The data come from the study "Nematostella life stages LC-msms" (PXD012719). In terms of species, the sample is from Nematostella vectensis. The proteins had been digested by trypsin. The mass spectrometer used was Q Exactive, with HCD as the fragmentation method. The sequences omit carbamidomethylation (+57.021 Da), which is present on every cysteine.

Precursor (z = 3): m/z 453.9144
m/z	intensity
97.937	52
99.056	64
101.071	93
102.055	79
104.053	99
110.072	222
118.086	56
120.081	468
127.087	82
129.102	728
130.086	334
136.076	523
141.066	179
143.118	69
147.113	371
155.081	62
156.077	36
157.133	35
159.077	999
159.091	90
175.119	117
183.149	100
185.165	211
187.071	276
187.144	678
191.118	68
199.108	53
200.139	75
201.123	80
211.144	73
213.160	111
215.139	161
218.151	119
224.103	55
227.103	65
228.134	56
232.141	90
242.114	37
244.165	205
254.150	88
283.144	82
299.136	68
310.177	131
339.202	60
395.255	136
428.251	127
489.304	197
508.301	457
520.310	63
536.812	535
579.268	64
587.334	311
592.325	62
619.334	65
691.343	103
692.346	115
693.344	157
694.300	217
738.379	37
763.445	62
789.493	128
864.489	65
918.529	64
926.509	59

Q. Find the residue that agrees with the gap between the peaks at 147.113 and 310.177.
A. Gap: 163.064 | Match: tyrosine (Y) | Residue mass: 163.063

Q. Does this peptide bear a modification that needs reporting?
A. No, none to report.

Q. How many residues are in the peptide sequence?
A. Length: 12 residues.

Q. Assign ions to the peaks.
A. {"147.11": "y1", "310.18": "y2", "520.31": "y4", "789.49": "y6", "395.26": "y6++", "918.53": "y7", "508.30": "y8++", "536.81": "y9++", "587.33": "y10++", "187.07": "b2", "129.10": "y1-H2O", "130.09": "y1-NH3", "159.08": "a2", "127.09": "GP-CO internal", "155.08": "GP internal", "183.15": "PL-CO internal", "199.11": "PE-CO internal", "211.14": "PL internal", "227.10": "PE internal", "102.06": "E immonium", "136.08": "Y immonium"}

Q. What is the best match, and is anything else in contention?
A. DATGPELRPLYK - 99%

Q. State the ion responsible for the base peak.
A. For m/z 159.077, the assignment is a2: the first 2 residues (DA), charge 1+, minus CO.

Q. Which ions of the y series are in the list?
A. y1, y2, y4, y6, y7, y8, y9 and y10.